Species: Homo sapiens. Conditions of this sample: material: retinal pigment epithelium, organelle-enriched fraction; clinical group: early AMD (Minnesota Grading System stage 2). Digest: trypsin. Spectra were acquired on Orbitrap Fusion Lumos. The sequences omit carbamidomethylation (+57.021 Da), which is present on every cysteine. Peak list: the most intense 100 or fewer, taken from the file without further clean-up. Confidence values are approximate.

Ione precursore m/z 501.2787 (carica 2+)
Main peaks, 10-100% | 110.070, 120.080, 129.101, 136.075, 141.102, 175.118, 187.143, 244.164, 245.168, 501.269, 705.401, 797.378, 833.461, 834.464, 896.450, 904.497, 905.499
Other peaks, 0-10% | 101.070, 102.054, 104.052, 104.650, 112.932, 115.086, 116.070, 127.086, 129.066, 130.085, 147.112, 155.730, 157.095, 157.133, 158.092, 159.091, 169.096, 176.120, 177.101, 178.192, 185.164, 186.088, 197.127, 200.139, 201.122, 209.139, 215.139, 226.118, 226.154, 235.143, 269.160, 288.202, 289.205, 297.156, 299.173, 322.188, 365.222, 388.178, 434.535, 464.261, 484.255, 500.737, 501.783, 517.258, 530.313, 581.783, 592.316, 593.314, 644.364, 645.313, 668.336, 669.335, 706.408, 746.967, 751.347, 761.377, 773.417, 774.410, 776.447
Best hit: PAGALQAAFR
ID confidence: 99%
Formula: C45H72N14O12; Precursor error: -2.6 ppm; Intensity explained: 38%; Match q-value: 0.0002; From protein: Tapasin (TAPBP, O15533); Residues: 71-80; Organism: Homo sapiens; Neutral mass: 1000.543 Da; Specificity: one end was not made by the enzyme
Assigned peaks: 833.46 = y8, 904.50 = y9, 141.10 = a2, 834.46 = y8 M+1, 905.50 = y9 M+1, 175.12 = y1, 705.40 = y6, 120.08 = immonium F, 297.16 = b4, 226.12 = b3, 169.10 = b2, 592.32 = y5, 101.07 = immonium Q, 269.16 = a4, 776.45 = y7, 464.26 = y4, 593.31 = y5 M+1, 706.41 = y6 M+1, 322.19 = y2, 176.12 = y1 M+1, 158.09 = y1-NH3